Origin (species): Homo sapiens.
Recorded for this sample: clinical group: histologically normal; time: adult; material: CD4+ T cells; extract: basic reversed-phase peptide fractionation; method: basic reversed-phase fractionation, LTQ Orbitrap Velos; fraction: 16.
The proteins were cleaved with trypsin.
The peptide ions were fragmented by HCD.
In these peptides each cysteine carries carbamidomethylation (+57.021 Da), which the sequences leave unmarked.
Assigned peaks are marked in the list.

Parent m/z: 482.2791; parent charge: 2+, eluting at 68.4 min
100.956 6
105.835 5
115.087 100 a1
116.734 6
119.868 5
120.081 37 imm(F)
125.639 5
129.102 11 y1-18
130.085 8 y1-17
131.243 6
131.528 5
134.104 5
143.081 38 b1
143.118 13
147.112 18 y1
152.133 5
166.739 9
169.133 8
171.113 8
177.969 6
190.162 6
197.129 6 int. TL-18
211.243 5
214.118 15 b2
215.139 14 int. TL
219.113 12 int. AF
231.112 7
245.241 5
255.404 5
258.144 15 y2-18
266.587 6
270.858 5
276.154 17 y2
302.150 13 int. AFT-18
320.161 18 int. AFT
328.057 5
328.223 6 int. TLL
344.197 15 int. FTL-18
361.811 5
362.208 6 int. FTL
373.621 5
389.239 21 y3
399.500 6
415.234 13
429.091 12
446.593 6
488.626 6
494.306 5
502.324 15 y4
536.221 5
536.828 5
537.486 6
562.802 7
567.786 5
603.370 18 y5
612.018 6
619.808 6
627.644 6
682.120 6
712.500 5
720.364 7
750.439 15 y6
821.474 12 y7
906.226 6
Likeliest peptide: (carb)-VAFTLLEK (0.99)
Calculated monoisotopic mass: 962.5437 Da | Precursor error: -0.0 ppm | Intensity explained: 62% | Backbone bonds with an ion: 7 of 7 | Taxon: Homo sapiens | Neutral mass: 962.544 Da